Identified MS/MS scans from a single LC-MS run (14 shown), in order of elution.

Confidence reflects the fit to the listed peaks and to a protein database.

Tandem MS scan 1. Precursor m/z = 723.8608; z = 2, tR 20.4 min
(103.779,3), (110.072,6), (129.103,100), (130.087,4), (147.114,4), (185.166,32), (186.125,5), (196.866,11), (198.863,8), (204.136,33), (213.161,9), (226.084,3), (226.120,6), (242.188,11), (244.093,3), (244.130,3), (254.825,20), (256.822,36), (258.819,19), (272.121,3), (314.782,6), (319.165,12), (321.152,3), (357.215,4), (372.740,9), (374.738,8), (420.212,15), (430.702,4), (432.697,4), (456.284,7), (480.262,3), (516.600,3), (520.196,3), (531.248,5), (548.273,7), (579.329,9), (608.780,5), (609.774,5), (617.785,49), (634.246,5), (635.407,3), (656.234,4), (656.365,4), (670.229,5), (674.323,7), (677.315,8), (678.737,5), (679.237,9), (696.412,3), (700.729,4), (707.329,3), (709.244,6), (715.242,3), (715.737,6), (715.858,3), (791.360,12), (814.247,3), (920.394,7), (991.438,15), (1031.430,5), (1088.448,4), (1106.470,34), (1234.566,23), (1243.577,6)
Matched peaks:
- y1 +K, 147.114
- y2 +G, 204.136
- y3 +D, 319.165
- y4 +T, 420.212
- y5 +Q, 548.273
- y6 +E, 677.315
- y7 +N, 791.360
- y8 +E, 920.394
- y9 +A, 991.438
- y10 +D, 1106.470
- y11 +K, 1234.566
- y11^2, 617.785
- y12^2 +L, 674.323
- b2 +VL, 213.161
- b4 +KD, 456.284
- b6 +AE, 656.365
- b11, 1243.577
- y1-H2O, 129.103
- y1-NH3, 130.087
- y2-H2O, 186.125
- y5-NH3, 531.248
- y10-H2O, 1088.448
- y11-H2O^2, 608.780
- a2, 185.166
- EN-H2O internal, 226.084
- LK internal, 242.188
- EN internal, 244.093
- KD internal, 244.130
- LKD internal, 357.215
Putative IDs:
- VLKDAENEQTDGK | very high, 99%

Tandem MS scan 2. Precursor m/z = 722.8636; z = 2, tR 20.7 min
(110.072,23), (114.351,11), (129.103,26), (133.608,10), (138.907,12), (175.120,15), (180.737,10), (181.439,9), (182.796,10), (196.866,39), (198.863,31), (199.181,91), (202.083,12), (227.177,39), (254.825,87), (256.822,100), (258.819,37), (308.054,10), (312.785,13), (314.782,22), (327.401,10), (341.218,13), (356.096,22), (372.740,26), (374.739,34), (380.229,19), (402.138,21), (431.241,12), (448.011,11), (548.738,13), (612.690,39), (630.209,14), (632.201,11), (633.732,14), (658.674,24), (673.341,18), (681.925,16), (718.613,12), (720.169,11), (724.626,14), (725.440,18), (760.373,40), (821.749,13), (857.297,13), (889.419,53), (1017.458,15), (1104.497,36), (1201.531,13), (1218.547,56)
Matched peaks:
- y1 +R, 175.120
- y3 +QQ, 431.241
- y5 +QN, 673.341
- y6 +S, 760.373
- y7 +E, 889.419
- y8 +Q, 1017.458
- y9 +S, 1104.497
- y10 +N, 1218.547
- b2 +II, 227.177
- b3 +N, 341.218
- y10-NH3, 1201.531
- a2, 199.181
Putative IDs:
- IINSQESQNQQR | very high, 99%

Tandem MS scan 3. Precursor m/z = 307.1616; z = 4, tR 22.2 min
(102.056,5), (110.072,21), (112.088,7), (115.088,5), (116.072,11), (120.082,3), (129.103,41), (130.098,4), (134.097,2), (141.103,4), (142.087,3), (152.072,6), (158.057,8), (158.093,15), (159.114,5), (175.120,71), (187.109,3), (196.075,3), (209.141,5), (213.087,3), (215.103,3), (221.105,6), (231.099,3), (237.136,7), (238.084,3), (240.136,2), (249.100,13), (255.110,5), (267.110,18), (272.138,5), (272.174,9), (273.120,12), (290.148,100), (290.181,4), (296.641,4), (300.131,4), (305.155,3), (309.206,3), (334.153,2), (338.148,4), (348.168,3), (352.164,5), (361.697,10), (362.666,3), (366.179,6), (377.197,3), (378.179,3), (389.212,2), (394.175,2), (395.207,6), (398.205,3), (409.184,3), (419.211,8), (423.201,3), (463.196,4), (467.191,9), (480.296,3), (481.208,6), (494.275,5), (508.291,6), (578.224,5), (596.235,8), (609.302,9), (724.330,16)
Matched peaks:
- y1 +R, 175.120
- y2 +D, 290.148
- b4, 508.291
- b6^2 +VD, 361.697
- b7^2 +D, 419.211
- y1-NH3, 158.093
- y2-H2O, 272.138
- y2-NH3, 273.120
- a4, 480.296
- VD-CO internal, 187.109
- HV-CO internal, 209.141
- VD internal, 215.103
- HV internal, 237.136
- EH-H2O internal, 249.100
- EH internal, 267.110
- EHV-H2O internal, 348.168
- HVD internal, 352.164
- EHV internal, 366.179
- KEH-H2O internal, 377.197
- KEH internal, 395.207
- HVDD internal, 467.191
- EHVD internal, 481.208
- KEHV internal, 494.275
- immonium E, 102.056
- immonium H, 110.072
- immonium R-NH3, 112.088
Putative IDs:
- IKEHVDDVDR | very high, 98%

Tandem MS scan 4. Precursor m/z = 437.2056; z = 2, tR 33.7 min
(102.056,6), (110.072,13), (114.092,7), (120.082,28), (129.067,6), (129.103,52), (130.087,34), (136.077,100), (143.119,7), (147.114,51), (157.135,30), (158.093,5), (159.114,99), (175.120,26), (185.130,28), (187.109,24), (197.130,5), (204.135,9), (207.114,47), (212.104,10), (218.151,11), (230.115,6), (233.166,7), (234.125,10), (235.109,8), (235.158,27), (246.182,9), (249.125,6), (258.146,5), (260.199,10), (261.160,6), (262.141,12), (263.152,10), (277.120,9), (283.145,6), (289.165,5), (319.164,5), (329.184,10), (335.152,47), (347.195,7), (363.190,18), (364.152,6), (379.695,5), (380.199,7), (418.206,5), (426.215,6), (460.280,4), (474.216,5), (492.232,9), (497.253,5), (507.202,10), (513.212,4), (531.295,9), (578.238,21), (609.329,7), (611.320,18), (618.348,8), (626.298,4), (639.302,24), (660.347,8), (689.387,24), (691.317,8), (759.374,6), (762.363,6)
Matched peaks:
- y1 +K, 147.114
- y2 +D, 262.141
- y3 +T, 363.190
- y4 +E, 492.232
- y5 +F, 639.302
- b2 +AY, 235.109
- y1-H2O, 129.103
- y1-NH3, 130.087
- a2, 207.114
- immonium E, 102.056
- immonium F, 120.082
- immonium Y, 136.077
Putative IDs:
- AYFETDK | very high, 99%

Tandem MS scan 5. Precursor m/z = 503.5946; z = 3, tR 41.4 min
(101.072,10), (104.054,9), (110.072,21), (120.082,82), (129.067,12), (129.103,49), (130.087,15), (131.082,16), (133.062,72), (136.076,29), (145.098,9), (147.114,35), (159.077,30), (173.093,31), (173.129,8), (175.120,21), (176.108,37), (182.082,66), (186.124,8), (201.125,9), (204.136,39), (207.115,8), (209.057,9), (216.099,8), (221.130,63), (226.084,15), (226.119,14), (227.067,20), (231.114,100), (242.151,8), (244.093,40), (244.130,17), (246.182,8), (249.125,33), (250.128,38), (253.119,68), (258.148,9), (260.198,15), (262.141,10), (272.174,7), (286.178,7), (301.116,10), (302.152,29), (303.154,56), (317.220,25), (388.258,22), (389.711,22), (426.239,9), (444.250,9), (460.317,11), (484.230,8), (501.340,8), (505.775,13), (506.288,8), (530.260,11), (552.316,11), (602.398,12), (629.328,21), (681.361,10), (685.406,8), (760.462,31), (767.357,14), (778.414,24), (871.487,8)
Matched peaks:
- y1 +K, 147.114
- y2 +V, 246.182
- y7, 767.357
- b5, 530.260
- b6 +V, 629.328
- y1-H2O, 129.103
- y1-NH3, 130.087
- immonium Y, 136.076
Putative IDs:
- KTNGEVIDDGAYVK | high, 90%
Probably co-isolated: DQGTTIAIGK, charge 2, m/z 502.28; its peaks: y2 204.136, b2 244.093, b3 301.116, y3 317.220, y4 388.258, y5 501.340, y8 760.462

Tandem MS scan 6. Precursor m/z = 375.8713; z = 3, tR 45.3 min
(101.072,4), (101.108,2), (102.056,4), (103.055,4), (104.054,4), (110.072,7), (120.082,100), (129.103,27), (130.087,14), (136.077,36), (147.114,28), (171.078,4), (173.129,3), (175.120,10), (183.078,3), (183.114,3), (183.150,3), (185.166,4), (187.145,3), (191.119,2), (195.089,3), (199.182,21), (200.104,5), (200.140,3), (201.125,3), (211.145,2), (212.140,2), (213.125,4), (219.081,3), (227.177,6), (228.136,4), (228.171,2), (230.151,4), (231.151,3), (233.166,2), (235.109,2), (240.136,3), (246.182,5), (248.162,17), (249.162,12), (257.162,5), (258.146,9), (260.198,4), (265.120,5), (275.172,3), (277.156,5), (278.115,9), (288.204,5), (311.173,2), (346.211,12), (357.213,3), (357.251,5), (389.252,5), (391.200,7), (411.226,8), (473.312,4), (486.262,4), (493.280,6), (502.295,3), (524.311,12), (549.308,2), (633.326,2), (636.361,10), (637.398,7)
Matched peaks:
- y1 +K, 147.114
- y2 +Q, 275.172
- y3 +A, 346.211
- y4 +F, 493.280
- b2 +KV, 228.171
- b3 +E, 357.213
- b4 +E, 486.262
- b5 +F, 633.326
- y1-H2O, 129.103
- y1-NH3, 130.087
- y2-H2O, 257.162
- y2-NH3, 258.146
- b2-NH3, 211.145
- a1, 101.108
- immonium Q, 101.072
- immonium E, 102.056
- immonium F, 120.082
Putative IDs:
- KVEEFFAQK | very high, 99%

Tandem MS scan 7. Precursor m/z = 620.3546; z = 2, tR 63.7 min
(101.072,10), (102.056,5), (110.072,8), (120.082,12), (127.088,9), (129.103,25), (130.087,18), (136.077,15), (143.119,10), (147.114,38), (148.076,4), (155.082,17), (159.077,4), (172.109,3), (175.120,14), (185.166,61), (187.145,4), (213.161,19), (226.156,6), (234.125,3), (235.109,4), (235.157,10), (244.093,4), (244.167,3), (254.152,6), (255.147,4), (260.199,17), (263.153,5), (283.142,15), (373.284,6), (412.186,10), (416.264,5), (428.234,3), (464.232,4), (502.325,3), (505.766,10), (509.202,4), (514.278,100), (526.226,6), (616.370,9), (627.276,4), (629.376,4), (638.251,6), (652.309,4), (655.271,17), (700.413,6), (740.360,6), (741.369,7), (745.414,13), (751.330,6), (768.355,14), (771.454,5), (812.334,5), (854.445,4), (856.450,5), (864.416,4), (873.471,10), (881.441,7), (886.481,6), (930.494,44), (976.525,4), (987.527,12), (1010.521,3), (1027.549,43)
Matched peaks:
- y1 +K, 147.114
- y2 +L, 260.199
- y3 +L, 373.284
- y4 +E, 502.325
- y5 +N, 616.370
- y6 +E, 745.414
- y7 +Q, 873.471
- y8 +G, 930.494
- y9 +P, 1027.549
- y9^2, 514.278
- b2 +VL, 213.161
- y1-H2O, 129.103
- y1-NH3, 130.087
- y7-NH3, 856.450
- y7-H2O^2, 428.234
- y9-NH3, 1010.521
- y9-NH3^2, 505.766
- a2, 185.166
- PG-CO internal, 127.088
- PG internal, 155.082
- EN internal, 244.093
- PGQ internal, 283.142
- PGQE internal, 412.186
- PGQEN internal, 526.226
- PGQENE internal, 655.271
- immonium Q, 101.072
- immonium E, 102.056
Putative IDs:
- VLPGQENELLK | very high, 99%

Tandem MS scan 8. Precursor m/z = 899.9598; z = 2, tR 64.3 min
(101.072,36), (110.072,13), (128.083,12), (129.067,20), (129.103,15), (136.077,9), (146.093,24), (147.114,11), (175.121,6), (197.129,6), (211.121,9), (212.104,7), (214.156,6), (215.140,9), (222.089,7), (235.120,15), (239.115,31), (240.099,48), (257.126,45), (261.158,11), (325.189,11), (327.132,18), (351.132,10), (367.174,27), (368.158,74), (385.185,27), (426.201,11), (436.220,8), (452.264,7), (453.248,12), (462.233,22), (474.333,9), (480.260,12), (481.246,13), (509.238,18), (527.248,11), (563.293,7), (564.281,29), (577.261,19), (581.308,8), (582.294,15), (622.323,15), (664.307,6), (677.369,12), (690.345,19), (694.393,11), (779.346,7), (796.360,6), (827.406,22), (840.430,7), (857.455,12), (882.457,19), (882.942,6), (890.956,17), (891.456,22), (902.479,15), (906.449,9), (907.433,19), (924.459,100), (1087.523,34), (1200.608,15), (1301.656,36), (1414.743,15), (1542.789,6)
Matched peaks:
- y1 +K, 147.114
- y2 +N, 261.158
- y4 +SN, 462.233
- y5 +D, 577.261
- y6 +L, 690.345
- y7 +H, 827.406
- y8 +P, 924.459
- y9 +Y, 1087.523
- y10 +L, 1200.608
- y11 +T, 1301.656
- y12 +I, 1414.743
- y13 +Q, 1542.789
- b2 +QQ, 257.126
- b3 +Q, 385.185
- y1-H2O, 129.103
- y8-H2O, 906.449
- y8-NH3, 907.433
- b2-H2O, 239.115
- b2-NH3, 240.099
- b3-H2O, 367.174
- b3-NH3, 368.158
- b4-H2O, 480.260
- b4-NH3, 481.246
- b5-H2O, 581.308
- b5-NH3, 582.294
- b6-H2O, 694.393
- b7-H2O, 857.455
- a1, 101.072
- precursor-H2O^2, 890.956
- precursor-NH3^2, 891.456
- IT-H2O internal, 197.129
- IT internal, 215.140
- PH internal, 235.120
- PHLDSN internal, 664.307
- immonium H, 110.072
- immonium Y, 136.077
Putative IDs:
- QQQITLYPHLDSNNK | very high, 99%

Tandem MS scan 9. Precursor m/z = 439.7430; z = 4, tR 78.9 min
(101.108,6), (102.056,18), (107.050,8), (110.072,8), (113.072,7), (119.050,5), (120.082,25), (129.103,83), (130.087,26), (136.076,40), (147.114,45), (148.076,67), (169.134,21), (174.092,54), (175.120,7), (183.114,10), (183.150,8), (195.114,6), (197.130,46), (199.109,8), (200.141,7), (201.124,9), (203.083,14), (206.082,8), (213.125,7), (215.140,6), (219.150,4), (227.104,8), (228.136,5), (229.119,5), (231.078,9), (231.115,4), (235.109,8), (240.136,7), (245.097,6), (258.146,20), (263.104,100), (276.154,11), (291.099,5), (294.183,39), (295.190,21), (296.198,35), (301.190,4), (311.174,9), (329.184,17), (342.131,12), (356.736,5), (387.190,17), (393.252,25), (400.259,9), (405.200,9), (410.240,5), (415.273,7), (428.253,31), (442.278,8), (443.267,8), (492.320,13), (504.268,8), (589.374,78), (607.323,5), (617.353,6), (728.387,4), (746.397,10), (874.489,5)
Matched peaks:
- y1 +K, 147.114
- y2 +E, 276.154
- y3 +E, 405.200
- y4 +V, 504.268
- y5 +L, 617.353
- y6 +E, 746.397
- y7 +K, 874.489
- b2 +KA, 200.141
- b3 +E, 329.184
- b4 +V, 428.253
- y1-H2O, 129.103
- y1-NH3, 130.087
- y2-H2O, 258.146
- y3-H2O, 387.190
- y6-H2O, 728.387
- y10-H2O^2, 607.323
- b2-NH3, 183.114
- b3-H2O, 311.174
- b4-H2O, 410.240
- a1, 101.108
- a3, 301.190
- a4, 400.259
- PED internal, 342.131
- immonium E, 102.056
Putative IDs:
- KAEVPEDLKELVEEK | very high, 99%

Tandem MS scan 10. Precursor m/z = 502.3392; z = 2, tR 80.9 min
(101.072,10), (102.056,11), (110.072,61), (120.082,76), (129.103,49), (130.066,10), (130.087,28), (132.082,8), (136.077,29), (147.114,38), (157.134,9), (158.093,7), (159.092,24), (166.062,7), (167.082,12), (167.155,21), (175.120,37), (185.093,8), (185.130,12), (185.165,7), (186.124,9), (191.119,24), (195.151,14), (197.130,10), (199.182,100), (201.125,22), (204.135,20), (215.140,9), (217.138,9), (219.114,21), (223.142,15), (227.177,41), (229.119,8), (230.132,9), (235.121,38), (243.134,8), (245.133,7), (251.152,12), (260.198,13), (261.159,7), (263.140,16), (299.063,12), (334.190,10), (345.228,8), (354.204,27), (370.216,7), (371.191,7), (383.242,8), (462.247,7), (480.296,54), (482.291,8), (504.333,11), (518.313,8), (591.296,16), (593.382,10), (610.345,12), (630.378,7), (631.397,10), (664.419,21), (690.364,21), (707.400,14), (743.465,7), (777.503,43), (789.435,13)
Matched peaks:
- y1 +K, 147.114
- y3 +HV, 383.242
- y4 +P, 480.296
- y5 +L, 593.382
- y6 +A, 664.419
- y7 +L, 777.503
- b2 +LI, 227.177
- y1-H2O, 129.103
- y1-NH3, 130.087
- a2, 199.182
- PHV internal, 334.190
- immonium H, 110.072
Putative IDs:
- LILALPHVK | very high, 99%

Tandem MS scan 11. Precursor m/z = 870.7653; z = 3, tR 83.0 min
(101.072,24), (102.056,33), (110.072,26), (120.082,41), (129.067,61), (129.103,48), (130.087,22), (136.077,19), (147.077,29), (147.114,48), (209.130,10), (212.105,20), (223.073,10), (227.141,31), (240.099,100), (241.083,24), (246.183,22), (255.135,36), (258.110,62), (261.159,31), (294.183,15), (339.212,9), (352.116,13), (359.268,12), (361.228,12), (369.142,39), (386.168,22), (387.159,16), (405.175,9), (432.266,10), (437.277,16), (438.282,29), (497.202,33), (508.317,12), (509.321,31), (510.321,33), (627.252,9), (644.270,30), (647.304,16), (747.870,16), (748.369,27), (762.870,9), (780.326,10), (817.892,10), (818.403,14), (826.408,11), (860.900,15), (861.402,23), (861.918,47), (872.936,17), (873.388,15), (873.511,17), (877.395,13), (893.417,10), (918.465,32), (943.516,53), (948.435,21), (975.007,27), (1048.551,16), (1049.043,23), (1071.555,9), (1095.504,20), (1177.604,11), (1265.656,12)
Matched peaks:
- y1 +K, 147.114
- y2 +V, 246.183
- y3 +L, 359.268
- y8, 943.516
- y11 +GHQ, 1265.656
- y14^2 +QEE, 826.408
- y15^2 +A, 861.918
- y16^2 +L, 918.465
- y17^2 +L, 975.007
- y18^2 +F, 1048.551
- b2 +EQ, 258.110
- y1-H2O, 129.103
- y1-NH3, 130.087
- y14-NH3^2, 817.892
- b2-H2O, 240.099
- b2-NH3, 241.083
- b3-H2O, 369.142
- b4-H2O, 497.202
- b5-H2O, 644.270
- a1, 102.056
- QEQ internal, 386.168
- immonium Q, 101.072
- immonium H, 110.072
- immonium F, 120.082
- y18^2 isotope, 1049.043
Putative IDs:
- EQEQFLLAQEEGHQPTQEELVK | very high, 99%

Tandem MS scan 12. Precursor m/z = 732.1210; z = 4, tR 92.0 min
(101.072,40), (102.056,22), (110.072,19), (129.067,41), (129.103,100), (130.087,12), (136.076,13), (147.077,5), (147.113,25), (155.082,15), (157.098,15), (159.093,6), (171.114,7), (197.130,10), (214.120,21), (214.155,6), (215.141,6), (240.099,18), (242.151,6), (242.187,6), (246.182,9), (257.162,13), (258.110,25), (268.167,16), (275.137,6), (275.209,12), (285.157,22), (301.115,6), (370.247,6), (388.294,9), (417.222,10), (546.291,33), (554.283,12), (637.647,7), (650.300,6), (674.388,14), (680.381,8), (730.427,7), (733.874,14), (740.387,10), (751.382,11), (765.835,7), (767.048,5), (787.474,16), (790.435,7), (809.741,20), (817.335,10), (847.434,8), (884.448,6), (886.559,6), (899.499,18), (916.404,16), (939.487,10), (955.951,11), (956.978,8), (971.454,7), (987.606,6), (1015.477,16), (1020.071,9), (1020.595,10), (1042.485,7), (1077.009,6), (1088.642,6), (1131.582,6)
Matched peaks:
- y1 +K, 147.113
- y2 +K, 275.209
- y3 +I, 388.294
- y9, 1131.582
- y19^3, 767.048
- y21^3 +GA, 809.741
- y22^3 +L, 847.434
- b2 +GA, 129.067
- b3 +E, 258.110
- y1-H2O, 129.103
- y1-NH3, 130.087
- b3-H2O, 240.099
- a2, 101.072
- LGA internal, 242.151
- GAGD internal, 301.115
- immonium E, 102.056
- immonium H, 110.072
- immonium Y, 136.076
- immonium W, 159.093
Putative IDs:
- GAEQLGAGDVEKEYPHLNQWAEDIKK | high, 90%

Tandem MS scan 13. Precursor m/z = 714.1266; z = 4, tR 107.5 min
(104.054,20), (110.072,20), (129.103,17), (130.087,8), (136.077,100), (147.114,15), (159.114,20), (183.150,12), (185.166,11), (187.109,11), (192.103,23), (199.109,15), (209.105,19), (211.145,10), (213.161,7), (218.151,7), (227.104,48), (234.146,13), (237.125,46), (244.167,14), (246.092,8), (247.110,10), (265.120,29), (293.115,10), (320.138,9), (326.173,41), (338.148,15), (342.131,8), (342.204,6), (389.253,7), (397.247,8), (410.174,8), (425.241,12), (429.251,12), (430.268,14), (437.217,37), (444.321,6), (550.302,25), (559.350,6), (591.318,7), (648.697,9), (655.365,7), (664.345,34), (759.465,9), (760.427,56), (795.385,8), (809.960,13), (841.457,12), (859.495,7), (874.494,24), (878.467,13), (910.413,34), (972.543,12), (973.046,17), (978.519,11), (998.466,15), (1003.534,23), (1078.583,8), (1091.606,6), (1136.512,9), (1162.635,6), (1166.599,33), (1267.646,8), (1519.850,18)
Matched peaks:
- y1 +K, 147.114
- y3 +NK, 389.253
- y5 +SD, 591.318
- y7 +HI, 841.457
- y8 +H, 978.519
- y9 +I, 1091.606
- y10 +A, 1162.635
- y11^2 +F, 655.365
- y13 +PL, 1519.850
- y13^2, 760.427
- y14^2 +V, 809.960
- y15^2 +V, 859.495
- y17^2 +PE, 972.543
- y17^3, 648.697
- b2 +HA, 209.105
- b3 +E, 338.148
- b4 +V, 437.217
- b5 +I, 550.302
- b6 +N, 664.345
- b7 +M, 795.385
- b8 +D, 910.413
- b10 +PE, 1136.512
- y1-H2O, 129.103
- y1-NH3, 130.087
- b3-H2O, 320.138
- b21-H2O^2, 1166.599
- PL-CO internal, 183.150
- VI-CO internal, 185.166
- PE-CO internal, 199.109
- PL internal, 211.145
- VI internal, 213.161
- PE internal, 227.104
- NM internal, 246.092
- PEV internal, 326.173
- DPE internal, 342.131
- EVI internal, 342.204
- PEVV internal, 425.241
- PLFA internal, 429.251
- immonium M, 104.054
- immonium H, 110.072
- y17^2 isotope, 973.046
Putative IDs:
- HAEVINMDPEVVPLFAIHHISDNKK | very high, 99%

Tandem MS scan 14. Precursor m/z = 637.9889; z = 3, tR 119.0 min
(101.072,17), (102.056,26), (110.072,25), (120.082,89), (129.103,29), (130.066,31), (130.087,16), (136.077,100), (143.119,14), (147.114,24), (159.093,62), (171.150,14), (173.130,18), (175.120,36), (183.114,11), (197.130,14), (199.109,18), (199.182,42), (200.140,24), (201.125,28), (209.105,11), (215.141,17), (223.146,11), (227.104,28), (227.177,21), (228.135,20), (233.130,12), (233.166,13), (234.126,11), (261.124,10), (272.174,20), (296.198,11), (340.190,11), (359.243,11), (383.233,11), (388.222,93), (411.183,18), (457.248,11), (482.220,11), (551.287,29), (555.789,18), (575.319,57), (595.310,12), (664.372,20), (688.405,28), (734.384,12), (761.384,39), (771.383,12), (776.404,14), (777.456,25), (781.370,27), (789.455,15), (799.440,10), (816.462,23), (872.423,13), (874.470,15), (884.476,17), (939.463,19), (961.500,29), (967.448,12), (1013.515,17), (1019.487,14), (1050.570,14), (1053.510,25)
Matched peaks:
- y1 +R, 175.120
- y3 +LA, 359.243
- y5 +SE, 575.319
- y6 +L, 688.405
- y7 +Q, 816.462
- b3 +C[Carbamidomethyl]LH, 411.183
- b4 +A, 482.220
- b5 +L, 595.310
- b7 +GE, 781.370
- b8 +W, 967.448
- y7-NH3, 799.440
- a8, 939.463
- immonium Q, 101.072
- immonium E, 102.056
- immonium H, 110.072
- immonium W, 159.093
Putative IDs:
- C[Carbamidomethyl]LHALGEWEQLSELAR | very high, 99%
Probably co-isolated: YPELWQFYK, charge 2, m/z 637.32; its peaks: y1 147.114, b2 261.124, y3 457.248, y5 771.383, y6 884.476, y7 1013.515

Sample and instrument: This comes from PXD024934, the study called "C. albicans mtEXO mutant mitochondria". The biological source of the sample is Candida albicans. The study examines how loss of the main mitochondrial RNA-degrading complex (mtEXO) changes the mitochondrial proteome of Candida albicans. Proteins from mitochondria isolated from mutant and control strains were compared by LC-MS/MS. Sample conditions: material: isolated mitochondria; extract: FASP trypsin digest. The digestion used trypsin. The measurements used LTQ Orbitrap Elite as the mass spectrometer and HCD for fragmentation.